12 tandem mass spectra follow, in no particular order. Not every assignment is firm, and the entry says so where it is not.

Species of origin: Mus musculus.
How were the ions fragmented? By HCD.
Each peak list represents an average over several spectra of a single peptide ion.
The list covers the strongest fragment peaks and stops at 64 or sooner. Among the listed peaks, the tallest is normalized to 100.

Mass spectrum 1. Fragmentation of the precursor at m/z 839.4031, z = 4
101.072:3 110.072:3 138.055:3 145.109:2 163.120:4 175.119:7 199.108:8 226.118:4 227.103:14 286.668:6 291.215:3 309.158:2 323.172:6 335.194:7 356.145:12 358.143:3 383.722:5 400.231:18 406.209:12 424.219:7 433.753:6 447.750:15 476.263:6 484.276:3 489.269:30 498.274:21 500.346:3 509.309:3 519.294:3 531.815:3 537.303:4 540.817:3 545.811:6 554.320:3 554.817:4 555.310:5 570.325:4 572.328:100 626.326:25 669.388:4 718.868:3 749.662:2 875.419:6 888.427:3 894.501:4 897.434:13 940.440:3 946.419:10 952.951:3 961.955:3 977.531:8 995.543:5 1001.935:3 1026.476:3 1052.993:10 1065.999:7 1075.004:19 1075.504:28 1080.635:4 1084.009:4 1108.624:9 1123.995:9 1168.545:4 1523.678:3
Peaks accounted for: Q immonium = 101.07; whole tag = 145.11; y_1 = 175.12; int PE-CO = 199.11; int PQ = 226.12; int PE = 227.10; b_4 2+ = 286.67; int PPQ = 323.17; b_5 2+ = 335.19; int PEE = 356.15; int EPM = 358.14; b_6 2+ = 383.72; y_3 = 400.23; int PPQT = 424.22; b_7 2+ = 447.75; b_8-H2O 2+ = 489.27; b_8 2+ = 498.27; int PPQTL = 537.30; b_9-H2O 2+ = 545.81; b_4-H2O = 554.32; b_9 2+ = 554.82; b_4 = 572.33; y_5 = 626.33; b_5 = 669.39; y_13-H3PO4 2+ = 718.87; y_19 3+ = 749.66; b_7 = 894.50; y_16-H3PO4 2+ = 897.43; y_16 2+ = 946.42; y_17-H3PO4 2+ = 961.96; b_8-H2O = 977.53; b_8 = 995.54; y_17-H2O 2+ = 1001.94; y_18-H3PO4 2+ = 1026.48; y_19-H3PO4 2+ = 1075.00; y_19-H3PO4 2+ isotope = 1075.50; a_9 = 1080.64; b_9 = 1108.62; y_19 2+ = 1124.00
Peptide candidates:
  (itraq4)-RVGDPPQTLPEEPMEVQGAERTS(ph)PEPQR: highly likely, 90%
  (itraq4)-RVGDPPQTLPEEPMEVQGAERT(ph)SPEPQR: less likely, 5%
The doubt is over which residue is modified.

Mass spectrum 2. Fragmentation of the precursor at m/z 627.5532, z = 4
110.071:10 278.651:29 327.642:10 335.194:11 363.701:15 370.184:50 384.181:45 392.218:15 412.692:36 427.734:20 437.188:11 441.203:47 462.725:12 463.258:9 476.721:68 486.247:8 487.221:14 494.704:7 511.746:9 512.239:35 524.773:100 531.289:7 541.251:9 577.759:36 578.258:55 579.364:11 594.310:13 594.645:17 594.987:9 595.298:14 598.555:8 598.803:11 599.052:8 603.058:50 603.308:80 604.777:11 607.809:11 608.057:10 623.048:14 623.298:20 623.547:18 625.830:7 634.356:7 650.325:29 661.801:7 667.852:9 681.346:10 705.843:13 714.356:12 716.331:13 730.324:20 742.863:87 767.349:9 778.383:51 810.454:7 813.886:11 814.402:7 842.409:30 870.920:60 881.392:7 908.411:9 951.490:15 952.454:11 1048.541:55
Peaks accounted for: H immonium = 110.07; b_4-H3PO4 2+ = 278.65; b_4 2+ = 327.64; b_5-H3PO4 2+ = 335.19; b_6-H3PO4 2+ = 363.70; b_5 2+ = 384.18; b_7-H3PO4 2+ = 392.22; b_6 2+ = 412.69; b_7 2+ = 441.20; b_9-H3PO4 2+ = 463.26; b_8 2+ = 476.72; b_14 3+ = 487.22; b_9 2+ = 512.24; y_10 2+ = 524.77; parent-H3PO4 4+ = 603.06; parent-H3PO4 4+ isotope = 603.31; b_11 2+ = 604.78; parent-H2O 4+ = 623.05; parent-NH3 4+ = 623.30; parent-NH3 4+ isotope = 623.55; y_6 = 634.36; y_13 2+ = 650.33; b_13 2+ = 661.80; b_14-H3PO4 2+ = 681.35; y_14-NH3 2+ = 705.84; y_14 2+ = 714.36; b_14 2+ = 730.32; y_15 2+ = 742.86; b_5 = 767.35; y_16 2+ = 778.38; y_17 2+ = 813.89; y_18 2+ = 842.41; y_19 2+ = 870.92; b_7 = 881.39; y_9 = 951.49; y_10 = 1048.54
Peptide candidates:
  (itraq4)-RGS(ph)ELGGAAGQGGHPPGYTSLASR: almost certain, 99%

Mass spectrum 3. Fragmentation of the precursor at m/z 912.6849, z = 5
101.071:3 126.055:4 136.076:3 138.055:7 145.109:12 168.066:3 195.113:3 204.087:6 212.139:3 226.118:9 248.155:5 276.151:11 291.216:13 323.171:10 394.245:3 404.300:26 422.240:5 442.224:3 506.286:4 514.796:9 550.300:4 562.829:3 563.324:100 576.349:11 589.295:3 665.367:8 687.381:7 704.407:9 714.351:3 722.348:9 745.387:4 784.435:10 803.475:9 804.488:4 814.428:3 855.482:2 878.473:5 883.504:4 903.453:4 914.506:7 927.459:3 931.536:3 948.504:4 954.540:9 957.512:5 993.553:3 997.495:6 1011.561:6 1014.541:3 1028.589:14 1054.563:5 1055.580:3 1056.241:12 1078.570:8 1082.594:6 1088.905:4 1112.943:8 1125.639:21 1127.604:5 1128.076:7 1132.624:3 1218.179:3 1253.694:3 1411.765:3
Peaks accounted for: Q immonium = 101.07; whole tag = 145.11; int PP = 195.11; int PQ = 226.12; a_1 = 248.16; b_1 = 276.15; y_1 = 291.22; int PPQ = 323.17; y_2 = 404.30; int PPQV = 422.24; b_3-H3PO4 = 442.22; y_8-NH3 2+ = 506.29; y_8 2+ = 514.80; int PPQVQ = 550.30; y_9 2+ = 563.32; y_4 = 576.35; b_4-H3PO4 = 589.30; b_11-H3PO4 2+ = 665.37; y_5-NH3 = 687.38; y_5 = 704.41; b_11 2+ = 714.35; b_6-H3PO4 = 745.39; int PK(itraq4)VEAD = 784.44; y_6 = 803.48; y_6 isotope = 804.49; b_15-H3PO4 2+ = 878.47; b_8-H3PO4 = 903.45; y_7-NH3 = 914.51; b_15 2+ = 927.46; y_7 = 931.54; b_17-H3PO4 2+ = 957.51; b_17-H2O 2+ = 997.50; y_8-NH3 = 1011.56; y_8 = 1028.59; b_19-H3PO4 2+ = 1078.57; b_28 3+ = 1088.91; y_9 = 1125.64; y_21 2+ = 1218.18
Peptide candidates:
  (itraq4)-MPS(ph)FGVSAPGK(itraq4)PSLEASLEVGAPK(itraq4)VEADVAPPQVQGDLK(itraq4): highly likely, 90%
  (itraq4)-MPSFGVS(ph)APGK(itraq4)PSLEASLEVGAPK(itraq4)VEADVAPPQVQGDLK(itraq4): less likely, 10%
The doubt is over which residue is modified.

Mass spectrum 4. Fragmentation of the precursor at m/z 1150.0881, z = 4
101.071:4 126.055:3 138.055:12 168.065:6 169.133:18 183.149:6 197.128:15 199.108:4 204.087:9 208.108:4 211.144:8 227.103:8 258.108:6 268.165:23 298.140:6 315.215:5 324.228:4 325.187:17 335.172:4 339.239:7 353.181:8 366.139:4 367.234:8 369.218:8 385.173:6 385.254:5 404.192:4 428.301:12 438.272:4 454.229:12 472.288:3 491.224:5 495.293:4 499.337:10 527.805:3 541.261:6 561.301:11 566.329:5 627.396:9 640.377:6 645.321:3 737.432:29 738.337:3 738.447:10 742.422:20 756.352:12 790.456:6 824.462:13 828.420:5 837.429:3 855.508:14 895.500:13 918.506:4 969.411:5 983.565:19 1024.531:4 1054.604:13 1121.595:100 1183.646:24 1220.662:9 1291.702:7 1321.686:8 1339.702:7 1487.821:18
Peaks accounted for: Q immonium = 101.07; int PV-CO = 169.13; int PL-CO = 183.15; int PV = 197.13; int PE-CO = 199.11; int PL = 211.14; int PE = 227.10; int QE = 258.11; int APV = 268.17; int PEA = 298.14; b_2 = 315.22; int PLL = 324.23; int PVQ = 325.19; int PPAS = 353.18; int PVAV = 367.23; y_7 2+ = 369.22; int PEAS = 385.17; y_3 = 385.25; b_3 = 428.30; int PLLN = 438.27; int PVQE = 454.23; y_4 = 472.29; int PLLNG = 495.29; b_4 = 499.34; int PVQES = 541.26; y_11 2+ = 561.30; int PLLNGA = 566.33; b_5 = 627.40; y_6 = 640.38; y_7 = 737.43; y_7 isotope = 738.45; b_6 = 742.42; y_8 = 824.46; b_7 = 855.51; y_9 = 895.50; b_8 = 983.57; b_9 = 1054.60; y_11 = 1121.60; b_10 = 1183.65; y_12 = 1220.66; y_13 = 1291.70; b_12-H3PO4 = 1339.70; y_15 = 1487.82
Peptide candidates:
  (itraq4)-GLLAQDLQAESS(ph)PPASPLLNGAPVQESSQPVAVPEASPPASPLR: about even, 50%
  (itraq4)-GLLAQDLQAESSPPAS(ph)PLLNGAPVQESSQPVAVPEASPPASPLR: less likely, 25%
  (itraq4)-GLLAQDLQAES(ph)SPPASPLLNGAPVQESSQPVAVPEASPPASPLR: less likely, 10%
The doubt is over which residue is modified.

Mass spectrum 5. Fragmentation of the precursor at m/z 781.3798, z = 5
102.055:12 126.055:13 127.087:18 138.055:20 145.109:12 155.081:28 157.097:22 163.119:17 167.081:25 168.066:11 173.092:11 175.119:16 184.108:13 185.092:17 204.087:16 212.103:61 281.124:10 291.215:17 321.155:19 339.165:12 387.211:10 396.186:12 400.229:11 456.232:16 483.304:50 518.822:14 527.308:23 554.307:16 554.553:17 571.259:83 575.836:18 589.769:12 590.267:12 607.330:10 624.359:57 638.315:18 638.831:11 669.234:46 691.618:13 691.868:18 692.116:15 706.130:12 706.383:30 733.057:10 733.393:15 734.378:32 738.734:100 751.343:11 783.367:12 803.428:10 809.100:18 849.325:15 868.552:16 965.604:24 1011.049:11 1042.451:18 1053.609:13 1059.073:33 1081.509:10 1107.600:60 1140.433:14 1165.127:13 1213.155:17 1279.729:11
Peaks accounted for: E immonium = 102.06; int GP-CO = 127.09; whole tag = 145.11; int GP = 155.08; int PS-CO = 157.10; int PS-H2O = 167.08; y_1 = 175.12; int PN-CO = 184.11; int PS = 185.09; int PN = 212.10; int PGPS = 339.17; b_2 = 387.21; int PSPN = 396.19; y_3 = 400.23; b_3-H3PO4 = 456.23; y_7 2+ = 483.30; y_8 2+ = 518.82; b_4-H3PO4 = 571.26; b_4 = 669.23; y_17 3+ = 706.38; y_18 3+ = 738.73; y_20 3+ = 809.10; b_6-H2O = 849.33; y_6 = 868.55; y_7 = 965.60; b_9-H3PO4 = 1042.45; y_17 2+ = 1059.07; y_18 2+ = 1107.60; b_9 = 1140.43; y_20 2+ = 1213.16; y_10 = 1279.73
Peptide candidates:
  (itraq4)-QNS(ph)DPTSEGPGPSPNPPSWVRPDNEAPPK(itraq4)VPQR: highly likely, 90%

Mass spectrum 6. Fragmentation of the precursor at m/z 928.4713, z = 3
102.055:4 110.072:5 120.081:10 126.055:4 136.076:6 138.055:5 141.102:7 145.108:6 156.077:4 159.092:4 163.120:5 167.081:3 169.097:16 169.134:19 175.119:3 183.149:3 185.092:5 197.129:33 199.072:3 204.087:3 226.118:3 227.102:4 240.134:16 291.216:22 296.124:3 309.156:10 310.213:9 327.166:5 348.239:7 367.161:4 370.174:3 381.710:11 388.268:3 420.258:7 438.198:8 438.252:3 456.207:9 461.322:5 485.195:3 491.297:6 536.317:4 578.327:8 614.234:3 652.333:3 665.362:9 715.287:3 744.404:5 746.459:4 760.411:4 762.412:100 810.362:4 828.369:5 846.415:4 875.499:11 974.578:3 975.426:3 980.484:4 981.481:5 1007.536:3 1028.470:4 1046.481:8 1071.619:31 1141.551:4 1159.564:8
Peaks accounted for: E immonium = 102.06; F immonium = 120.08; int PA-CO = 141.10; whole tag = 145.11; int PS-H2O = 167.08; int PA = 169.10; int PV-CO = 169.13; int PS = 185.09; int PV = 197.13; int EP = 227.10; int PAA = 240.13; y_1 = 291.22; int PVI = 310.21; y_6 2+ = 381.71; y_2 = 420.26; y_7 2+ = 438.25; y_3 = 491.30; y_9 2+ = 536.32; y_4 = 578.33; y_5 = 665.36; y_6-H2O = 744.40; y_6 = 762.41; y_7 = 875.50; y_9 = 1071.62
Peptide candidates:
  (itraq4)-GSVDETLFALPAAS(ph)EPVIPSSAEK(itraq4): more likely than not, 75%
  (itraq4)-GSVDET(ph)LFALPAASEPVIPSSAEK(itraq4): less likely, 15%
The doubt is over which residue is modified.

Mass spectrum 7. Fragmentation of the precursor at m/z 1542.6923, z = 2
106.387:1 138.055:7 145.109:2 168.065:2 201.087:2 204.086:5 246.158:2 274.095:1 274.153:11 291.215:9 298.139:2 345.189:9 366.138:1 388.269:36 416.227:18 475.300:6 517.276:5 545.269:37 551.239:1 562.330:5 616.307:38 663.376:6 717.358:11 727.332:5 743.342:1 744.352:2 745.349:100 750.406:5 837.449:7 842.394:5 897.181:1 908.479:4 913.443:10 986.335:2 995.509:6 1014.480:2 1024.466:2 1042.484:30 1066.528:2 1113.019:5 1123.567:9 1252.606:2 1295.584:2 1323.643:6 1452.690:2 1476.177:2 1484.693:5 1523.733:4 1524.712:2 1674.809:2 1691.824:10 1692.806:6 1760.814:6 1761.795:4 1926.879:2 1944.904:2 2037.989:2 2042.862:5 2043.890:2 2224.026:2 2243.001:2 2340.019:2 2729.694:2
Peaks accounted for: whole tag = 145.11; int AE = 201.09; a_1 = 246.16; b_1 = 274.15; y_1 = 291.22; int AEP = 298.14; b_2 = 345.19; y_2 = 388.27; b_3 = 416.23; y_3 = 475.30; a_4 = 517.28; b_4 = 545.27; y_4 = 562.33; b_5 = 616.31; y_5 = 663.38; a_6 = 717.36; b_6-H2O = 727.33; b_6 = 745.35; y_6 = 750.41; y_7 = 837.45; b_7 = 842.39; y_8 = 908.48; b_8 = 913.44; y_9 = 995.51; a_9 = 1014.48; b_9-H2O = 1024.47; b_9 = 1042.48; y_10 = 1066.53; y_11 = 1123.57; y_12 = 1252.61; b_12-H3PO4 = 1295.58; y_13 = 1323.64; y_14 = 1452.69; y_15 = 1523.73; y_15 isotope = 1524.71; y_17-NH3 = 1674.81; y_17 = 1691.82; y_17 isotope = 1692.81; y_18-H3PO4 = 1760.81; y_18-H3PO4 isotope = 1761.80; y_20-H3PO4 = 1944.90; y_20 = 2042.86; y_20 isotope = 2043.89; y_22 = 2243.00; y_23 = 2340.02
Peptide candidates:
  (itraq4)-EAAEAEPAEPSS(ph)PAAEAEGASASSTSSPK(itraq4): highly likely, 85%
  (itraq4)-EAAEAEPAEPS(ph)SPAAEAEGASASSTSSPK(itraq4): less likely, 10%
The doubt is over which residue is modified.

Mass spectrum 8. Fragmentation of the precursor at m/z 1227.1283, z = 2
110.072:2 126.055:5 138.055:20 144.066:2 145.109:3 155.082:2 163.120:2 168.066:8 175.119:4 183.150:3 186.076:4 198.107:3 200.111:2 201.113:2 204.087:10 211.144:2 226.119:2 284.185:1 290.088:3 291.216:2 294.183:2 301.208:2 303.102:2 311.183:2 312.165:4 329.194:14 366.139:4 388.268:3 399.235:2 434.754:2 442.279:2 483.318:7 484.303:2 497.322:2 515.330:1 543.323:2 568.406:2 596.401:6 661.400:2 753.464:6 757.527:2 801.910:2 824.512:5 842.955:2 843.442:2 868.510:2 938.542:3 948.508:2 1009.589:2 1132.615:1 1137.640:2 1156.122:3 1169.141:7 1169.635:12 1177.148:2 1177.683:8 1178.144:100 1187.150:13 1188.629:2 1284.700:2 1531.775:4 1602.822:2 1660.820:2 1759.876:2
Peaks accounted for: whole tag = 145.11; int PG = 155.08; y_1 = 175.12; int PL-CO = 183.15; int PL = 211.14; int QP = 226.12; b_1 = 301.21; y_3-H2O = 311.18; y_3-NH3 = 312.17; y_3 = 329.19; y_4 = 442.28; b_3-H3PO4 = 483.32; y_5 = 543.32; b_4-H3PO4 = 596.40; y_7 = 753.46; b_14-H3PO4 2+ = 801.91; b_6-H3PO4 = 824.51; y_9 = 938.54; y_10 = 1009.59; y_12 = 1137.64; parent-H3PO4 2+ = 1178.14; y_13 = 1284.70; y_15 = 1531.78; b_14-H3PO4 = 1602.82; y_16 = 1660.82; y_17 = 1759.88
Peptide candidates:
  (itraq4)-RIS(ph)IVESC(cam)FGAAGQPLTIPGR: almost certain, 99%

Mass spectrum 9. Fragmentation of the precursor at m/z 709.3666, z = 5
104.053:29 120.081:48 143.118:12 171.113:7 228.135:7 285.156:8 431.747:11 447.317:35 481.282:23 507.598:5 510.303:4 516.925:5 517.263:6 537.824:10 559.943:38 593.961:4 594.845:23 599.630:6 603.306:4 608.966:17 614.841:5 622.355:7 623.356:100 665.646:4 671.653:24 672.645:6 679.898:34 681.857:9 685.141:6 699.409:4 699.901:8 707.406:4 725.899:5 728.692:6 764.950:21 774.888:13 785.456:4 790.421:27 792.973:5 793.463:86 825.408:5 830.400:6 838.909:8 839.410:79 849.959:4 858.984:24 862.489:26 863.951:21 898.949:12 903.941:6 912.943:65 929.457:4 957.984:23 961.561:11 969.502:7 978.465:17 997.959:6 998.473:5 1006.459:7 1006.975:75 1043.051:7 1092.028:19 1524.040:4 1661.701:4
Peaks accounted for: M immonium = 104.05; F immonium = 120.08; int GL-CO = 143.12; int GL = 171.11; int NL = 228.14; int LGN = 285.16; y_7 2+ = 431.75; y_2 = 447.32; y_8 2+ = 481.28; y_14 3+ = 510.30; y_9 2+ = 537.82; y_10 2+ = 594.85; y_11-NH3 2+ = 614.84; y_11 2+ = 623.36; y_12 2+ = 679.90; y_13-H2O 2+ = 699.41; y_13-NH3 2+ = 699.90; y_14 2+ = 764.95; y_15 2+ = 793.46; y_7 = 862.49; y_8 = 961.56
Peptide candidates:
  (itraq4)-EGS(ph)LK(itraq4)GHSLAGEEFM(ox)GLGLGNLVSGGVDK(itraq4)R: more likely than not, 70%
  (itraq4)-EGSLK(itraq4)GHS(ph)LAGEEFM(ox)GLGLGNLVSGGVDK(itraq4)R: less likely, 20%
The doubt is over which residue is modified.

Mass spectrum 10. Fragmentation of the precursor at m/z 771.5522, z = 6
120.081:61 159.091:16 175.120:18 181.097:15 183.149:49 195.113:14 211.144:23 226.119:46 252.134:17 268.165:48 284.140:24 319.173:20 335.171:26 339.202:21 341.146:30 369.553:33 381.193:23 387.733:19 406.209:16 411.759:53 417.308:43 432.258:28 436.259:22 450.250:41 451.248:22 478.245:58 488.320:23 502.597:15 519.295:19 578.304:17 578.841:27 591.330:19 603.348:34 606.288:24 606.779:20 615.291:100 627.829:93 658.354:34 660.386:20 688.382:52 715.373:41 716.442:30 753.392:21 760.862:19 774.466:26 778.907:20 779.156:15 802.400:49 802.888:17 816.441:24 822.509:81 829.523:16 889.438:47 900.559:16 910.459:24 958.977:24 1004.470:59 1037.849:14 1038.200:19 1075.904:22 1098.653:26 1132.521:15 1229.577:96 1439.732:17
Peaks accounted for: F immonium = 120.08; W immonium = 159.09; y_1 = 175.12; int PL-CO = 183.15; int PP = 195.11; int PL = 211.14; int PQ = 226.12; int PPG = 252.13; int PLG = 268.17; int PW = 284.14; y_3 = 319.17; int IPQ = 339.20; int PQD = 341.15; int PPW = 381.19; b_6-H3PO4 2+ = 411.76; b_1 = 417.31; y_4 = 432.26; int PIPQ = 436.26; int PPPW = 478.25; int PPWPI = 591.33; y_12-H2O 2+ = 606.29; y_12-NH3 2+ = 606.78; y_12 2+ = 615.29; b_10-H3PO4 2+ = 627.83; y_6 = 658.35; int PPPWPI = 688.38; y_7 = 715.37; b_12 2+ = 760.86; y_8 = 802.40; b_6-H3PO4 = 822.51; y_9 = 889.44; y_17 2+ = 910.46; y_18 2+ = 958.98; y_10 = 1004.47; y_11 = 1132.52; y_12 = 1229.58; y_14 = 1439.73
Peptide candidates:
  (itraq4)-K(itraq4)PPGAT(ph)PPGT(ph)PATTSQLTAFPLGAPPPWPIPQDSSGPELGSR: highly likely, 85%

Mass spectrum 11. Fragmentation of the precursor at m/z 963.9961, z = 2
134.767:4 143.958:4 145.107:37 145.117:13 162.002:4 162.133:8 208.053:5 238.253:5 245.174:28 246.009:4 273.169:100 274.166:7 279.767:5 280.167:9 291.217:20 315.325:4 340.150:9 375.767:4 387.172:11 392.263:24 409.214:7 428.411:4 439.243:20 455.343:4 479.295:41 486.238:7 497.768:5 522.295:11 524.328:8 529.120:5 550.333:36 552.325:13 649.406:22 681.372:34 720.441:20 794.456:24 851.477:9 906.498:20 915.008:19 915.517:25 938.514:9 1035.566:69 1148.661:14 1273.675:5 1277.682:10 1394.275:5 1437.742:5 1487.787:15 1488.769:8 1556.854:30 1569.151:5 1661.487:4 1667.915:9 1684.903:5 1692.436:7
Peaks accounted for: whole tag = 145.11; a_1 = 245.17; b_1 = 273.17; y_1 = 291.22; int PSMA = 387.17; y_2 = 392.26; b_3-H3PO4 = 439.24; y_3 = 479.30; int PSMAV = 486.24; y_4 = 550.33; b_4-H3PO4 = 552.33; y_5 = 649.41; b_5-H3PO4 = 681.37; y_6 = 720.44; b_6-H3PO4 = 794.46; y_7 = 851.48; parent-H3PO4 2+ = 915.01; parent-H3PO4 2+ isotope = 915.52; y_8 = 938.51; y_9 = 1035.57; y_10 = 1148.66; y_11 = 1277.68; b_13-H3PO4 = 1437.74; y_14-H3PO4 = 1556.85
Peptide candidates:
  (itraq4)-QPS(ph)IELPSMAVASTK(itraq4): almost certain, 99%

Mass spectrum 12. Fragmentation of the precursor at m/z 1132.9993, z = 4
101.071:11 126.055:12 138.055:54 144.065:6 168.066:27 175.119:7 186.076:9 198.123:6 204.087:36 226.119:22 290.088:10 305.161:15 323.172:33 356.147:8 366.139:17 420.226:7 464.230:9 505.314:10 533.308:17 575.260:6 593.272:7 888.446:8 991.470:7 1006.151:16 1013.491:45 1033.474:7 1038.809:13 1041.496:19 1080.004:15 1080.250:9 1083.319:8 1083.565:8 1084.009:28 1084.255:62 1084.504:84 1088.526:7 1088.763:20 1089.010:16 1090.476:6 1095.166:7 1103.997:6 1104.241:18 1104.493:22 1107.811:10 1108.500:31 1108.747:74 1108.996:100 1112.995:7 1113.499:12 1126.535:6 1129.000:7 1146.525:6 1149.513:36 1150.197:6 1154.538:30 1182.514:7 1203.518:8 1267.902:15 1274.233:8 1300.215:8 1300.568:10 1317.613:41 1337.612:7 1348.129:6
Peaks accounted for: Q immonium = 101.07; y_1 = 175.12; int APG = 226.12; int PAPG = 323.17; int PEE = 356.15; y_4 = 464.23; y_11 2+ = 575.26; y_5 = 593.27; b_17-H3PO4 2+ = 1013.49; y_20-H3PO4 2+ = 1041.50; y_20 2+ = 1090.48; parent-H3PO4 4+ = 1108.50; parent-H3PO4 4+ isotope = 1108.75; parent-H3PO4 4+ 2nd isotope = 1109.00; b_19-H3PO4 2+ = 1126.54; y_11 = 1149.51; y_22-H3PO4 2+ = 1154.54; y_22 2+ = 1203.52; y_13-NH3 = 1300.57; y_13 = 1317.61
Peptide candidates:
  (itraq4)-QTLPEEPM(ox)EVQGAERTS(ph)PEPQRENAS(ph)PAPGTTAEEAMSR: about even, 50%
  (itraq4)-QT(ph)LPEEPM(ox)EVQGAERTSPEPQRENAS(ph)PAPGTTAEEAMSR: less likely, 5%
The doubt is over which residue is modified.